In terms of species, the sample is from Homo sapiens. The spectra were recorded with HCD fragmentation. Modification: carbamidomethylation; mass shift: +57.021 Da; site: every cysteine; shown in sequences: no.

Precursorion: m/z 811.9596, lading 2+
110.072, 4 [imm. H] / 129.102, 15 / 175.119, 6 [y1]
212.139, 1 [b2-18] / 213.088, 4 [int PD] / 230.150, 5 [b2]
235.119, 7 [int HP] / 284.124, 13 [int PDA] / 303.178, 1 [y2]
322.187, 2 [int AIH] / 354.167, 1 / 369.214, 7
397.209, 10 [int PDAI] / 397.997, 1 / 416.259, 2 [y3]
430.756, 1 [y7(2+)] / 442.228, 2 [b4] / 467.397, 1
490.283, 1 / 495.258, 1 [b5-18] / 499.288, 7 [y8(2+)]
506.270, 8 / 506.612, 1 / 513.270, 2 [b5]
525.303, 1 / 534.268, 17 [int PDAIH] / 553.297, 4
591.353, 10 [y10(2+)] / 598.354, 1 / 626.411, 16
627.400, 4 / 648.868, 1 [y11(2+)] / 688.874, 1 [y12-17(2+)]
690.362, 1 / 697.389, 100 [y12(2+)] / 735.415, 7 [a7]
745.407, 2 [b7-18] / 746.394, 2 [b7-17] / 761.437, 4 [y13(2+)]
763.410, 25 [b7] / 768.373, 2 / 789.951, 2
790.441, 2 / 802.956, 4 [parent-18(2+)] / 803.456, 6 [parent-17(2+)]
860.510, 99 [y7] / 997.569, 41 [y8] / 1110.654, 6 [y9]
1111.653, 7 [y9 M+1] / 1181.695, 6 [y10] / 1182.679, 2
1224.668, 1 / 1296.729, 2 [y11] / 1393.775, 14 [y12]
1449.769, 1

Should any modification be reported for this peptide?
No reportable modification.

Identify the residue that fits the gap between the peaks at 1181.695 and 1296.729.
Delta = 115.034; match: aspartate (D) (residue mass 115.027).

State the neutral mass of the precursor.
Neutral mass: 1621.905 Da; formula: (m/z − 1.00728) × 2.

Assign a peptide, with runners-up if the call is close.
TKPDAIHPHPLLQR
Estimated confidence: 0.99

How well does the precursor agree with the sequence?
The m/z calculates to 811.9599, so the error is -0.4 ppm.

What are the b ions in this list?
b2, b4, b5 and b7.

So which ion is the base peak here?
The signal at m/z 697.389 corresponds to y12(2+), namely the last 12 residues (PDAIHPHPLLQR), charge 2+.

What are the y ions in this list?
y1, y2, y3, y7, y8, y9, y10, y11, y12 and y13.